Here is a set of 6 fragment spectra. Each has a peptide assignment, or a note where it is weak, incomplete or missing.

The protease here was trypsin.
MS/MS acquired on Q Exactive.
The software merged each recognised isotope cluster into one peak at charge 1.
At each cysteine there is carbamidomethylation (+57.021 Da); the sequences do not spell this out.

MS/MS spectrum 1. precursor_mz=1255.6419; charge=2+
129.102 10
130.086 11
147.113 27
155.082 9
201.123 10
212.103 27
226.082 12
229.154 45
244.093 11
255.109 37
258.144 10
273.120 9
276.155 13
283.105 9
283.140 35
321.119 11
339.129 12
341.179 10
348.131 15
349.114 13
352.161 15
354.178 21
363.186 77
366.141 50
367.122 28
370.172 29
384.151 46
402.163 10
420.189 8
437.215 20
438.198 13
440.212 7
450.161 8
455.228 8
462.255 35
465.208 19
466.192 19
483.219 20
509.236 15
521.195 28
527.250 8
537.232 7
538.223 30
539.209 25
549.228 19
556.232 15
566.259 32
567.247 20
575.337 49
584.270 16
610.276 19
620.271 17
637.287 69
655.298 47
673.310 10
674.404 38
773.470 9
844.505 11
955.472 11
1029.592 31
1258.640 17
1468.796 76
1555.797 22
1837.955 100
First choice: ENGTVTAPNASPINDGGAAVVLVSEK (prob. 0.99)
Mods: none | Calculated mass: 2509.2660 Da | Precursor mass error: +1.3 ppm
Fragment assignments: 129.102 y1-H2O, 130.086 y1-NH3, 147.113 y1, 201.123 int. TV, 212.103 int. PN, 226.082 b2-H2O, 244.093 b2, 258.144 y2-H2O, 273.120 a3, 276.155 y2, 283.105 b3-H2O, 283.140 int. APN, 354.178 int. APNA, 363.186 y3, 370.172 int. PNAS, 384.151 b4-H2O, 402.163 b4, 440.212 int. PIND, 462.255 y4, 483.219 b5-H2O, 575.337 y5, 584.270 b6-H2O, 655.298 b7-H2O, 673.310 b7, 674.404 y6, 773.470 y7, 844.505 y8, 1029.592 y11, 1258.640 y13, 1468.796 y15, 1837.955 y19

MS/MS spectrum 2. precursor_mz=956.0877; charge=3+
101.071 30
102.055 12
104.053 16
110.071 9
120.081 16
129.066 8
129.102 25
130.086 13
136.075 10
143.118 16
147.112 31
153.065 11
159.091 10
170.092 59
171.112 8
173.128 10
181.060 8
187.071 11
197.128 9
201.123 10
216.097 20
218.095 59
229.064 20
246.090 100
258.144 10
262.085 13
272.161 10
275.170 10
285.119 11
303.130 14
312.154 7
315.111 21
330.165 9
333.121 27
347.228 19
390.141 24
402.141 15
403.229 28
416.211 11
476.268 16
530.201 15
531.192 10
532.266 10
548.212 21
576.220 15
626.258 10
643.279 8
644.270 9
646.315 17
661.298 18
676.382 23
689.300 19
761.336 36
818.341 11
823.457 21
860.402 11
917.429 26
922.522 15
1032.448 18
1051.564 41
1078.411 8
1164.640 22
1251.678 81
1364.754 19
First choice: M(ox)NQWLEMEIGITGGEEDGVNNEAADK (prob. 0.90)
Mods: oxidation on M1 | Calculated mass: 2865.2433 Da | Precursor mass error: -0.7 ppm
Fragment assignments: 101.071 imm. Q, 102.055 imm. E, 104.053 imm. M, 129.102 y1-H2O, 130.086 y1-NH3, 147.112 y1, 159.091 imm. W, 262.085 b2, 390.141 b3, 576.220 b4, 689.300 b5, 761.336 y7, 818.341 b6, 860.402 y8, 917.429 y9, 1032.448 y10, 1078.411 b8

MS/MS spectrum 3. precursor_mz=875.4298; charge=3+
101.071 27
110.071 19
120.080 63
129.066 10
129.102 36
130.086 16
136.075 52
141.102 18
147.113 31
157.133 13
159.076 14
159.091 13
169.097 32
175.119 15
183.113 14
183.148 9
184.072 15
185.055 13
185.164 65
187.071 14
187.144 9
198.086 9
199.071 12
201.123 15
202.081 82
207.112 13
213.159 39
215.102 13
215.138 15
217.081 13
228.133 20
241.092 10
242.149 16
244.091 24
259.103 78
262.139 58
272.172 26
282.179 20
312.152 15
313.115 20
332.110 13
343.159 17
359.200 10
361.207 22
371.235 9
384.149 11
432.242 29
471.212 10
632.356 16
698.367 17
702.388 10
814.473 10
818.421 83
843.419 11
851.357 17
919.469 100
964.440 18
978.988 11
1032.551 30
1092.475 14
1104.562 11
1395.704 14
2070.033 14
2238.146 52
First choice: LVSEDCFLQVDQSAITGESLAVDK (prob. 0.90)
Mods: only the fixed ones | Calculated mass: 2623.2687 Da | Precursor mass error: -0.4 ppm
Fragment assignments: 101.071 imm. Q, 120.080 imm. F, 129.102 y1-H2O, 130.086 y1-NH3, 147.113 y1, 185.164 a2, 213.159 b2, 262.139 y2, 282.179 b3-H2O, 343.159 int. QVD, 361.207 y3, 432.242 y4, 632.356 y6, 818.421 y8, 851.357 b7, 919.469 y9, 964.440 b8, 1032.551 y10

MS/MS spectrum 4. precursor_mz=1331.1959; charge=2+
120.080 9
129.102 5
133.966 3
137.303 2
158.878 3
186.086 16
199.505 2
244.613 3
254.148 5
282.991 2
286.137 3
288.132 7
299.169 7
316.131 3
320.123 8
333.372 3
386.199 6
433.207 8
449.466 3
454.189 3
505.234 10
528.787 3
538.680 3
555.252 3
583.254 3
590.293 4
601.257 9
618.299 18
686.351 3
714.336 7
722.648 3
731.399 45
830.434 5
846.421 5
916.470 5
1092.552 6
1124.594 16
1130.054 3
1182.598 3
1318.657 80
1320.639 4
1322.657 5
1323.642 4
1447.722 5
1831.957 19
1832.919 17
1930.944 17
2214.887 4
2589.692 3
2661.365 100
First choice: ANIDGFLVGGASLKPEFVDIINSRE (prob. 0.90)
Mods: none | Calculated mass: 2660.3810 Da | Precursor mass error: -1.4 ppm
Fragment assignments: 120.080 imm. F, 186.086 b2, 286.137 int. IDG, 299.169 b3, 320.123 int. DGF, 433.207 int. IDGF, 454.189 b5-NH3, 505.234 y4, 601.257 b6-NH3, 714.336 b7-NH3, 731.399 y6, 830.434 b8, 846.421 y7, 916.470 y17++, 1092.552 y9, 1124.594 y21++, 1318.657 y11, 1831.957 y17, 2661.365 prec

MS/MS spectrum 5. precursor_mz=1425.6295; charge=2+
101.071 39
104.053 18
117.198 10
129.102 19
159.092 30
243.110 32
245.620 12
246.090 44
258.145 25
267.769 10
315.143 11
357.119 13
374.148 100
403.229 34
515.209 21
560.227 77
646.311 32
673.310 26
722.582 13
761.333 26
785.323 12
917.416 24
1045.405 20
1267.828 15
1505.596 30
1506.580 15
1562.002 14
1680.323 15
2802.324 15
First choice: MNQWLEMEIGITGGEEDGVNNEAADK (prob. 0.60)
Fragment assignments: 101.071 imm. Q, 104.053 imm. M, 129.102 y1-H2O, 159.092 imm. W, 243.110 int. NQ, 246.090 b2, 315.143 int. QW, 357.119 b3-NH3, 374.148 b3, 560.227 b4, 673.310 b5, 761.333 y7, 785.323 b6-NH3, 1045.405 b8-NH3

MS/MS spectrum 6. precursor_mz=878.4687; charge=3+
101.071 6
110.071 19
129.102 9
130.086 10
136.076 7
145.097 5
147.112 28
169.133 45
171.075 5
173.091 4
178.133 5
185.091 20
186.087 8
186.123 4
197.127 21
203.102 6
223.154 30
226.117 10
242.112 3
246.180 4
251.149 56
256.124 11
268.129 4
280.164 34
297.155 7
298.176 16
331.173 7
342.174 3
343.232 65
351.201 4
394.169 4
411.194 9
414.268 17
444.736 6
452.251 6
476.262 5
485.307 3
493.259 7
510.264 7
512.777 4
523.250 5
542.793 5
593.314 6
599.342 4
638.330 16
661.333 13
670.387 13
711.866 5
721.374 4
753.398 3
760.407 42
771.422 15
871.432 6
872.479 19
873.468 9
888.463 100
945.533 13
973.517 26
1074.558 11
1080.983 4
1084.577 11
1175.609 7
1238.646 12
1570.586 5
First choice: HLPQANVQPVTATTTTTTTANAAPVK (prob. 0.98)
Mods: none | Calculated mass: 2632.3820 Da | Precursor mass error: +0.8 ppm
Fragment assignments: 101.071 imm. Q, 110.071 imm. H, 129.102 y1-H2O, 130.086 y1-NH3, 145.097 int. TA-CO, 147.112 y1, 169.133 int. PV-CO, 173.091 int. TA, 185.091 int. TT-H2O, 186.087 int. AN, 197.127 int. PV, 203.102 int. TT, 223.154 a2, 226.117 int. PQ, 246.180 y2, 251.149 b2, 280.164 int. PVT-H2O, 297.155 int. PQA, 298.176 int. PVT, 331.173 b6++, 342.174 int. NVQ, 343.232 y3, 411.194 int. PQAN, 414.268 y4, 444.736 b8++, 476.262 b4, 485.307 y5, 493.259 b9++, 510.264 int. PQANV, 542.793 b10++, 593.314 b11++, 599.342 y6, 661.333 b6, 670.387 y7, 721.374 b14-NH3++, 760.407 b7, 771.422 y8, 871.432 b8-NH3, 872.479 y9, 873.468 y18++, 888.463 b8, 973.517 y10, 1074.558 y11, 1084.577 b10, 1175.609 y12, 1238.646 b12-H2O